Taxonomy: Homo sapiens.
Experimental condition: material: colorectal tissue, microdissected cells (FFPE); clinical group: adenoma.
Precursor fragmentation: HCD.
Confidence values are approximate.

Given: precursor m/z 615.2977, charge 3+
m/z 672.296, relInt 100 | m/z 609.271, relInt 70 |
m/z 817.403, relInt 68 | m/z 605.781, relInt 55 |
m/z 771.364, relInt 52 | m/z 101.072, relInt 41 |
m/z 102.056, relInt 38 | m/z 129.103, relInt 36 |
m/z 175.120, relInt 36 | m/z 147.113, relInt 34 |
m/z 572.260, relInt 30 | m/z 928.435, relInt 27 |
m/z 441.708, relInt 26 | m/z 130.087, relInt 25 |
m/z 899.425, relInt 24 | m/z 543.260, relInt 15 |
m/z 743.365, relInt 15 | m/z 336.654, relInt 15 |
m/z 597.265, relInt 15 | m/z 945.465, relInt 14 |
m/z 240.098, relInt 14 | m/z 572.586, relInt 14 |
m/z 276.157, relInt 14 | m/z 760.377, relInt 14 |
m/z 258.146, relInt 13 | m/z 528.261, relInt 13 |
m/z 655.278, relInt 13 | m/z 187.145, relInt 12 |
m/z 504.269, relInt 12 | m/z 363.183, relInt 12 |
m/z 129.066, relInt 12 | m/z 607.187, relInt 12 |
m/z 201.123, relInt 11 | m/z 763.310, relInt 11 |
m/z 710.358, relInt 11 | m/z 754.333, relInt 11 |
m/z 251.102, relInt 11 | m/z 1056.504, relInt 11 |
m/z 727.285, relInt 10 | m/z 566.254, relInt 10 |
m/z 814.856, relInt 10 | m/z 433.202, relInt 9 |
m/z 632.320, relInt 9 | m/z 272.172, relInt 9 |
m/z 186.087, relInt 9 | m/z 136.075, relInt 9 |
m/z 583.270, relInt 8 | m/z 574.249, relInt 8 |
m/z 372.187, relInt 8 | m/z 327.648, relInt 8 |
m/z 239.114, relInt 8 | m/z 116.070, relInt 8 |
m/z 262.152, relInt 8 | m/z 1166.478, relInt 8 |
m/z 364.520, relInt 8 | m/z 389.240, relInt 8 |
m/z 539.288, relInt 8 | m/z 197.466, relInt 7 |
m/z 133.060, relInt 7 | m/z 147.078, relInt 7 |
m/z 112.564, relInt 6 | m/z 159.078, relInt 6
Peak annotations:
  147.113 y1 +K
  276.157 y2 +E
  389.240 y3 +L
  504.269 y4 +D
  632.320 y5 +Q
  760.377 y6 +Q
  817.403 y7 +G
  945.465 y8 +Q
  543.260 b4
  672.296 b5 +E
  336.654 b5^2+
  771.364 b6 +V
  899.425 b7 +Q
  129.103 y1-H2O
  130.087 y1-NH3
  258.146 y2-H2O
  743.365 y6-NH3
  372.187 y6-NH3^2+
  928.435 y8-NH3
  1056.504 y9-NH3
  528.261 y9-H2O^2+
  655.278 b5-NH3
  327.648 b5-H2O^2+
  754.333 b6-NH3
  441.708 b7-NH3^2+
  101.072 a1
  186.087 internal QG
  102.056 immonium E
Peptide: QREEEVQQGQQDLEK
Chance of being right: 0.99
Not ruled out: none close
Molecular formula: C74H122N24O31; Explained intensity: 58%; Cleavages seen: 11 of 14; Taxon: Homo sapiens; Precursor neutral mass: 1842.871 Da